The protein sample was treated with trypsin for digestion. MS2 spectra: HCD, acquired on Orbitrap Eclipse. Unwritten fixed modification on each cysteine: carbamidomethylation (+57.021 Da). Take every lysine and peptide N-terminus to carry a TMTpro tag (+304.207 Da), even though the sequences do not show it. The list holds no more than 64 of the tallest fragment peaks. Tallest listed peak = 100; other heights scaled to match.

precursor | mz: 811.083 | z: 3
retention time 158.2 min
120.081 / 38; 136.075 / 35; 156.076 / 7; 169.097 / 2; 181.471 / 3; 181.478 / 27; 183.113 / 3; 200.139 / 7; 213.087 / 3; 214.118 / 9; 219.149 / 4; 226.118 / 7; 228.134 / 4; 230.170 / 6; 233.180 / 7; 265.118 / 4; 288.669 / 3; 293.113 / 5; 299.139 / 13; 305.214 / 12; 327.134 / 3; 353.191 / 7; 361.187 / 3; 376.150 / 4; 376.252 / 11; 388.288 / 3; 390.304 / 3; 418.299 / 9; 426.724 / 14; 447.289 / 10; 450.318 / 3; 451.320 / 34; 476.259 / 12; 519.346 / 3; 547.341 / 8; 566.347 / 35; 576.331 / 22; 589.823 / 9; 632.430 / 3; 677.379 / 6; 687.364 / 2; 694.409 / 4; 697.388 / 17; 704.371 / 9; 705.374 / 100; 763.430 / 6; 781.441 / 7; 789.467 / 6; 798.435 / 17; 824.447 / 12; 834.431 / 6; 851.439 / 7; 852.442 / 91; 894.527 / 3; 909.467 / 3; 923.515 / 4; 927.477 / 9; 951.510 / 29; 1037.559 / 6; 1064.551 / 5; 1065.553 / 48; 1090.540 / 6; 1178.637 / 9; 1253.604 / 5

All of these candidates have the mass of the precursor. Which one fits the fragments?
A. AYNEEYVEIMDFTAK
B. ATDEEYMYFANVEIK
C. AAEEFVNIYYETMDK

C

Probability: 99%
Identified fragments: imm F 120.081, imm Y 136.075, internal-NI-CO 200.139, internal-VN 214.118, internal-NI 228.134, internal-YE-CO 265.118, internal-YE 293.113, internal-YY-CO 299.139, cleaved tag 305.214, internal-YY 327.134, internal-FVN 361.187, b1 376.252, b2 447.289, y1 451.320, y2 566.347, b3 576.331, a4 677.379, b4-H2O 687.364, y3 697.388, b4 705.374, y4 798.435, a5 824.447, b5-H2O 834.431, b5 852.442, y5-H2O 909.467, a6 923.515, y5 927.477, b6 951.510, a7 1037.559, b7 1065.553, y6 1090.540, b8 1178.637, y7 1253.604